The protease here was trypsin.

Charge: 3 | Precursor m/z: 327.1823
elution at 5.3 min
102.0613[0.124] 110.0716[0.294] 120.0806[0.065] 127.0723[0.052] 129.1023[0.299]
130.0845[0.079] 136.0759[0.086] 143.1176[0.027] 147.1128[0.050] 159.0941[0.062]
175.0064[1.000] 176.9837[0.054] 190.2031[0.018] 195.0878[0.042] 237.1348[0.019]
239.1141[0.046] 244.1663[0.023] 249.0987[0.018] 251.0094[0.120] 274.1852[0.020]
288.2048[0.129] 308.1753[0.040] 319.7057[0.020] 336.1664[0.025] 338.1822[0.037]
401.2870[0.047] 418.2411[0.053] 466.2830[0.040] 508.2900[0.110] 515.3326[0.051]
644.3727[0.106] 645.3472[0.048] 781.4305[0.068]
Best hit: PTHENIIR
How sure: high, 99%
Next best: none close
Mods: none
Elemental formula: C42H70N14O13
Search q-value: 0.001
Observed mass: 978.525 Da
Order not fixed by the main ion series: P1-T2, I7-R8
Identified fragments:
imm(H): 110.0716
y2: 288.2048
a3: 308.1753
b3: 336.1664
y3: 401.2870
y4: 515.3326
y5: 644.3727
y6: 781.4305